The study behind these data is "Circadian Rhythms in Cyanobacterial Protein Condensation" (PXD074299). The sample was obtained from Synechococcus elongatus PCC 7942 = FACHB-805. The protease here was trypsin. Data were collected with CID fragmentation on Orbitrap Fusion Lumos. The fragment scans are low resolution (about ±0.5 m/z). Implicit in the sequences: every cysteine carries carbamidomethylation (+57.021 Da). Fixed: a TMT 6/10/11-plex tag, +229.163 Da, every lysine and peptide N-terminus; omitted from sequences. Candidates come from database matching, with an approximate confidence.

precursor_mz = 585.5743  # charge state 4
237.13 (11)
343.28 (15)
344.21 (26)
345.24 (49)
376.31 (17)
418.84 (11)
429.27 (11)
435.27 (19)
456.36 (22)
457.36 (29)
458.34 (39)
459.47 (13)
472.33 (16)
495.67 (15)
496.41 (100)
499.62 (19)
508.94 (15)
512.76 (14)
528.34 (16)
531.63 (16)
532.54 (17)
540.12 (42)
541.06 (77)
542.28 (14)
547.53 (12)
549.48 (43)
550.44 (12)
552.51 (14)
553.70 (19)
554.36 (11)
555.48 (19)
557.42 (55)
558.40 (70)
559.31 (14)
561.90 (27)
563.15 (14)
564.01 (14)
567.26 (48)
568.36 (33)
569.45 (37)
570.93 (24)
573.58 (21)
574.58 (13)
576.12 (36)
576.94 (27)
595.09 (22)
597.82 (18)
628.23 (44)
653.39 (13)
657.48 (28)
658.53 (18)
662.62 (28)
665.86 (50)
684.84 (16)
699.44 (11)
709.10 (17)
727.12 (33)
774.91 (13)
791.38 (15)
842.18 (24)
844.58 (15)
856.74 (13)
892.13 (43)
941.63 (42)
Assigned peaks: 345.24 is y3 +GLR, 458.34 is y4 +I, 557.42 is y5 +V, 699.44 is y7 +AA, 418.84 is y8(2+) +H, 512.76 is y10(2+) +TS, 569.45 is y11(2+) +L, 597.82 is y12(2+) +G, 662.62 is y13(2+) +E, 727.12 is y14(2+) +E, 791.38 is y15(2+) +E, 842.18 is y16(2+) +T, 558.40 is b4, 657.48 is b5 +V, 709.10 is b12(2+), 856.74 is b15(2+) +SHA, 892.13 is b16(2+) +A, 941.63 is b17(2+) +V, 459.47 is y4 isotope, 559.31 is b4 isotope
Leading candidate: ASGIVTEEEGLTSHAAVIGLR [99%]
Monoisotopic mass: 2338.2695 Da; Explained intensity: 35%; Bond coverage: 15 of 20; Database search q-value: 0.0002; Organism: Synechococcus elongatus; Precursor neutral mass: 2338.268 Da; Order not fixed by the main ion series: A1-I4, G19-R21